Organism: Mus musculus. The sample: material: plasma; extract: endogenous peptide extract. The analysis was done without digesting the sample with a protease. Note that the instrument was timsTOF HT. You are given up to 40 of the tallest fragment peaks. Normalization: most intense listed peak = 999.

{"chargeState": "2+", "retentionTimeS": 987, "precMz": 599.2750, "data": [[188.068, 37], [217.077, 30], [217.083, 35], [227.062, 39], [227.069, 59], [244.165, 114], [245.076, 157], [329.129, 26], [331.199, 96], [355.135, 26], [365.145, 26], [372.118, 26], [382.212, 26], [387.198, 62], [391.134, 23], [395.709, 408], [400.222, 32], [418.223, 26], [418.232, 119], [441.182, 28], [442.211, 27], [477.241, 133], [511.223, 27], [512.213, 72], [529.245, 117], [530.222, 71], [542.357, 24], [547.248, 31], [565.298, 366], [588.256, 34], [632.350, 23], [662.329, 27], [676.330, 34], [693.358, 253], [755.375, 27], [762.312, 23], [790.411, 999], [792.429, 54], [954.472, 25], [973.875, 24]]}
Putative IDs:
1. EDYPQFSSPK	0.99
Modifications: none | Elemental formula: C54H76N12O19 | Explained intensity: 77% | Species: Mus musculus | Observed mass: 1196.535 Da | Stretches of unproven order: E1-D2, P9-K10
Annotation: y2 = 244.165, y3 = 331.199, y4 = 418.232, y5 = 565.298, y6 = 693.358, y7 = 790.411, y7^2 = 395.709, y8^2 = 477.241, b2 = 245.076, y4-H2O = 400.222, y6-NH3 = 676.330, y7-NH3^2 = 387.198, b2-H2O = 227.069, b6-H2O = 762.312, a2 = 217.083, internal PQFSS = 547.248